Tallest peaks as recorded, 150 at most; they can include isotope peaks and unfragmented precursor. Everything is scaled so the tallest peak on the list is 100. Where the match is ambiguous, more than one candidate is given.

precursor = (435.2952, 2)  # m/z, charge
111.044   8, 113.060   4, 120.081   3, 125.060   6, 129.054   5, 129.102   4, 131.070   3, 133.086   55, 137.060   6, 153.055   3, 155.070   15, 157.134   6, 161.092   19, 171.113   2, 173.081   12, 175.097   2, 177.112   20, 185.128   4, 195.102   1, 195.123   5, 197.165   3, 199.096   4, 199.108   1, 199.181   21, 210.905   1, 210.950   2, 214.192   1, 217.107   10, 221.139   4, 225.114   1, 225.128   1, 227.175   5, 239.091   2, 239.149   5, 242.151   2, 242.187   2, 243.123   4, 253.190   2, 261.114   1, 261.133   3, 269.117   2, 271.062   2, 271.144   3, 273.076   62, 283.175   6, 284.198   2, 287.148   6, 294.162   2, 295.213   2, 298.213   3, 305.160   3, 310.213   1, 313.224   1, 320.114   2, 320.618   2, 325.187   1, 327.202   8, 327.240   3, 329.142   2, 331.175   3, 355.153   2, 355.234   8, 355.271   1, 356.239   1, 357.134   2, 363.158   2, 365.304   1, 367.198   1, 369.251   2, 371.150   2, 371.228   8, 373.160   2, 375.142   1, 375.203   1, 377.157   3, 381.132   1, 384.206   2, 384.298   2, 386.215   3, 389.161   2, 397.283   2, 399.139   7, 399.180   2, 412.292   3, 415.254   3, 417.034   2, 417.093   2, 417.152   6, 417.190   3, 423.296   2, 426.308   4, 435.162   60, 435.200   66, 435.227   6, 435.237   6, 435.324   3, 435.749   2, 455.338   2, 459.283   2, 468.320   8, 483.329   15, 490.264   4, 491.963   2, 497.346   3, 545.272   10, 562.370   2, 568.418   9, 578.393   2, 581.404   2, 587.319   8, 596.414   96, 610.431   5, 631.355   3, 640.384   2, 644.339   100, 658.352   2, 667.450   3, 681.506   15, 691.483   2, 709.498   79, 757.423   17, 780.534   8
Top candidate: KLAVALLAA 0.55 or AIGKLLLAA 0.40
More than one sequence is compatible with the scan.
Fragment assignments under the best match: 161.092 = y2, 214.192 = a2, 242.151 = int AVA, 242.187 = b2, 284.198 = int LAV, 295.213 = b3-H2O, 298.213 = int ALL, 313.224 = b3, 355.234 = int LAVA, 356.239 = int LAVA isotope, 369.251 = y4-H2O, 384.298 = a4, 397.283 = int VALL, 412.292 = b4, 455.338 = a5, 483.329 = b5, 568.418 = a6, 596.414 = b6, 681.506 = a7, 691.483 = b7-H2O, 709.498 = b7, 780.534 = b8

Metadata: Organism of origin: Homo sapiens. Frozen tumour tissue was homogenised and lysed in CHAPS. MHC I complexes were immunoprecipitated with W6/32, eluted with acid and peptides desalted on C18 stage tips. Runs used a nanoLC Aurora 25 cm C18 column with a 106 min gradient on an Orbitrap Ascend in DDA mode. Sample conditions: material: primary tumor tissue (colon); clinical group: colorectal adenocarcinoma; extract: HLA class I peptides (W6/32 immunoprecipitation). The experiment did not involve protease digestion of the sample. The data come from Orbitrap Ascend.